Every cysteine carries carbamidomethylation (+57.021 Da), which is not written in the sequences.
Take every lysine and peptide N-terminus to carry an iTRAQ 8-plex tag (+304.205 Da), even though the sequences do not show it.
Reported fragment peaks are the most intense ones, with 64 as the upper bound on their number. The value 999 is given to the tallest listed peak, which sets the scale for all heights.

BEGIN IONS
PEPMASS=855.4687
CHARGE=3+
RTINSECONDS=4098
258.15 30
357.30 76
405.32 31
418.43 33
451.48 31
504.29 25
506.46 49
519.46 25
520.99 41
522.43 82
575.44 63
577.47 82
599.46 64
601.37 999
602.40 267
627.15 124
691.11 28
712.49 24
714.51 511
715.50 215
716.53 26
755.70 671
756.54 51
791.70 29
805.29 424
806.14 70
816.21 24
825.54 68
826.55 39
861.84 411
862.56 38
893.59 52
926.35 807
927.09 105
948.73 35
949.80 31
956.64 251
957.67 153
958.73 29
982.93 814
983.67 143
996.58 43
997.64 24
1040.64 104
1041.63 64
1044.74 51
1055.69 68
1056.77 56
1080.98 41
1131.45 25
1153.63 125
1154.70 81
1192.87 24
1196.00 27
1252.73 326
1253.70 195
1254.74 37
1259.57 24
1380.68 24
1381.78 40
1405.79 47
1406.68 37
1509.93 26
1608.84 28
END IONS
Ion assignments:
405.32,y(3)
418.43,b(1)
504.29,y(4)
519.46,y(9)-H2O²⁺
577.47,b(7)²⁺
601.37,y(5)
602.40,y(5)+i
627.15,b(8)²⁺
691.11,b(9)²⁺
714.51,y(6)
715.50,y(6)+i
755.70,b(10)²⁺
805.29,b(11)²⁺
825.54,y(7)-H2O
861.84,b(12)²⁺
893.59,b(5)
926.35,b(13)²⁺
956.64,y(8)
957.67,y(8)+i
982.93,b(14)²⁺
1040.64,b(6)
1041.63,b(6)+i
1055.69,y(9)
1056.77,y(9)+i
1153.63,b(7)
1154.70,b(7)+i
1252.73,b(8)
1253.70,b(8)+i
1380.68,b(9)
1509.93,b(10)
1608.84,b(11)
Candidate: IM[Oxidation]QEAFLVQEVIELPVTER
Est. probability: 0.99
Alternatives: none
Modified residues: oxidation on M2
Elemental formula: C108[13C]7H190N27[15N]O35S
Precursor mass error: -1.2 ppm
Matched intensity: 83%
Bonds covered: 13 of 18
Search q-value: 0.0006
Source protein: Potential RabGAP (Tbc1d10a, Q566D9)
Position in protein: 341-359

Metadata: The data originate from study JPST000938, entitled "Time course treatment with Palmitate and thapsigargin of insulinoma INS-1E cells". Taxonomy: Rattus rattus. The sample: material: INS-1E insulinoma cells; strain: INS-1E. The protease here was trypsin. The peptide ions were fragmented by CID; the mass spectrometer was LTQ Orbitrap Velos. Fragment tolerance: 0.5 m/z.